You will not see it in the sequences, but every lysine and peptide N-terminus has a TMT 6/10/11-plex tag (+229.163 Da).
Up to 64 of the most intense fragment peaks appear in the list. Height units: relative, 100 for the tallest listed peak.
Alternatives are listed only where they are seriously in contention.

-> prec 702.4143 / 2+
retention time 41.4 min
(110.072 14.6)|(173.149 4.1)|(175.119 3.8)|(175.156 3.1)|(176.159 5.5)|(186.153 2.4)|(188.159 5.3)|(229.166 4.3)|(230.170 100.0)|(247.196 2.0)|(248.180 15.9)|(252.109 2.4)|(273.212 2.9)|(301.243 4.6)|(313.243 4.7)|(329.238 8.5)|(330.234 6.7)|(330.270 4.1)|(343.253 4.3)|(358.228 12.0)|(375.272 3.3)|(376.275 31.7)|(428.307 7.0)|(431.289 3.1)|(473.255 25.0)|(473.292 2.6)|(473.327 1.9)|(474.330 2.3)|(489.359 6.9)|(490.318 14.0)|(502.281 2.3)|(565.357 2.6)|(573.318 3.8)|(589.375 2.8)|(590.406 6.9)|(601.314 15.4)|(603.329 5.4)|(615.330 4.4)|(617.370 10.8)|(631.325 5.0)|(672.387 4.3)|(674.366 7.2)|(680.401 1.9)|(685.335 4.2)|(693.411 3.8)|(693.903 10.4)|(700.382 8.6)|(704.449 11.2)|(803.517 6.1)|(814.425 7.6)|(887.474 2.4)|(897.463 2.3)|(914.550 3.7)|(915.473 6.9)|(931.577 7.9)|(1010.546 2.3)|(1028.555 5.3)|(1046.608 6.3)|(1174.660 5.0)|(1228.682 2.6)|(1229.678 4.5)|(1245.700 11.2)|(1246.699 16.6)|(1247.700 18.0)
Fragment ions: y1 376.275 | y2 489.359 | y3 590.406 | y4 704.449 | y5 803.517 | y6 931.577 | y7 1046.608 | b1 358.228 | b2 473.255 | b3 601.314 | b4 700.382 | b5 814.425 | b6 915.473 | b7 1028.555 | y6-17 914.550 | b6-18 897.463 | b7-18 1010.546 | a1 330.234 | a3 573.318 | a4 672.387 | a6 887.474 | parent-18^2 693.411 | parent-17^2 693.903 | whole tag 230.170
Peptide: QDQVNTLK - 0.99
Molecular formula: C55[13C]8H108N14[15N]2O19
Mass error: -3.2 ppm
Matched intensity: 56%
Protein match: Spectrin alpha, erythrocytic 1 (SPTA1, F6ZK25)
Position in protein: 731-738
Organism: Equus caballus
Residues the ladder does not order: none

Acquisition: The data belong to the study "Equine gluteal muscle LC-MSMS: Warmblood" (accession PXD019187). Origin (species): Equus caballus. The digestion used trypsin. Instrument: Q Exactive HF.